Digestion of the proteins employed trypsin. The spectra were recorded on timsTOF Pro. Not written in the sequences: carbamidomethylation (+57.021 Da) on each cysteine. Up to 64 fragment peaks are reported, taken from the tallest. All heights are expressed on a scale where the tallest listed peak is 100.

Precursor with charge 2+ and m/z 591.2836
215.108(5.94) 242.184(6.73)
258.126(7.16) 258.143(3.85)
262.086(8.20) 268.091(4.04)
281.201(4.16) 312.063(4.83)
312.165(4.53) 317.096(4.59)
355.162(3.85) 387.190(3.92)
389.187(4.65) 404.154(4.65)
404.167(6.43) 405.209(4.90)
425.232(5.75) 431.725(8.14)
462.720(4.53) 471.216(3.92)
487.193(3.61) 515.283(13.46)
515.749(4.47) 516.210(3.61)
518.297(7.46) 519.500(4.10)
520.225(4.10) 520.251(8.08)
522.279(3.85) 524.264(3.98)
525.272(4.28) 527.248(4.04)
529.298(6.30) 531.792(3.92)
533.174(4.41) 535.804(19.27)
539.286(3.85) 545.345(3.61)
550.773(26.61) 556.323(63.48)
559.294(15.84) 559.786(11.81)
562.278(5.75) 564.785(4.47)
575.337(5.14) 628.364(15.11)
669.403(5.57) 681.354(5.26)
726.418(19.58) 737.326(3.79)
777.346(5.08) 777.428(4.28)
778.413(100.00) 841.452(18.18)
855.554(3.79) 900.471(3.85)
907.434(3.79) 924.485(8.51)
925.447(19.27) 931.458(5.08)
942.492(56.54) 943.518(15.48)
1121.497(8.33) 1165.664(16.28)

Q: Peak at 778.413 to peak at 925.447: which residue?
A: Difference 147.034, in line with methionine (M) with oxidation (residue mass 147.035).

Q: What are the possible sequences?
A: AANM(+15.99)PYITER
Estimated confidence: 0.99

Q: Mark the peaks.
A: 404.154 (b4+) | 405.209 (y3+) | 518.297 (y4+) | 520.251 (y8++) | 681.354 (y5+) | 777.346 (b7+) | 778.413 (y6+) | 907.434 (y7-H2O+) | 925.447 (y7+)

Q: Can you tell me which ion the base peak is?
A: m/z 778.413 is labelled y6+, which refers to the last 6 residues (PYITER), charge 1+.

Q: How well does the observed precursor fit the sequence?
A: The error is -1.7 ppm, given a calculated m/z of 591.2846.

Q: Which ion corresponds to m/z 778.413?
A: Ion y6+ is the peak at m/z 778.413: the last 6 residues (PYITER), charge 1+.